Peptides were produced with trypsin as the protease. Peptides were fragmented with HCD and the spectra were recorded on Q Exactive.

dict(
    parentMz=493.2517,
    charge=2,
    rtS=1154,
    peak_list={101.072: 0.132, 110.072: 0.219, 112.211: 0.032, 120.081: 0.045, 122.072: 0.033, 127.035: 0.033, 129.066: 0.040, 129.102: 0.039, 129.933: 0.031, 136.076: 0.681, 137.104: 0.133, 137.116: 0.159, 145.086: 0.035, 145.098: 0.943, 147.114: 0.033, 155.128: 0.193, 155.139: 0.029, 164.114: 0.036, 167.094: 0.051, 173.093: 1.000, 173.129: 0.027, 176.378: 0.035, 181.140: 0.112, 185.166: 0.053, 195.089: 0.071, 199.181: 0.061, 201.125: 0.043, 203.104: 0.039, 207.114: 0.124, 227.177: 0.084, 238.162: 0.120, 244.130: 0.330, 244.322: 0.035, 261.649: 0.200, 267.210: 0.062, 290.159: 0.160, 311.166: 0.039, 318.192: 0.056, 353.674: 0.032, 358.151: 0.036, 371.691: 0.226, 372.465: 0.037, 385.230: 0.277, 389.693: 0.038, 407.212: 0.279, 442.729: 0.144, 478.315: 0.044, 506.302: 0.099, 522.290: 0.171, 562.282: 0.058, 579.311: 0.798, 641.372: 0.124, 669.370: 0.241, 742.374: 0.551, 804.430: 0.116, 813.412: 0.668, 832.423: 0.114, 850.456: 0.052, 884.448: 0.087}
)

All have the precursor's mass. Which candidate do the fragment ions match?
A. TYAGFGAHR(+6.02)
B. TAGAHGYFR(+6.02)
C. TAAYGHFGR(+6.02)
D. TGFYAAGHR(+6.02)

Choice C, TAAYGHFGR(+6.02).

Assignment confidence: confident
Marked peaks: {"173.093": "b2", "145.098": "a2", "579.311": "y5", "136.076": "imm Y", "813.412": "y7", "742.374": "y6", "244.130": "b3", "407.212": "y7^2+", "385.230": "y3", "371.691": "y6^2+", "110.072": "imm H", "261.649": "y4^2+", "522.290": "y4", "290.159": "y5^2+", "442.729": "y8^2+", "238.162": "y2", "181.140": "y1", "884.448": "y8", "195.089": "GH internal", "562.282": "y5-NH3", "167.094": "GH-CO internal", "120.081": "imm F", "164.114": "y1-NH3", "358.151": "YGH internal"}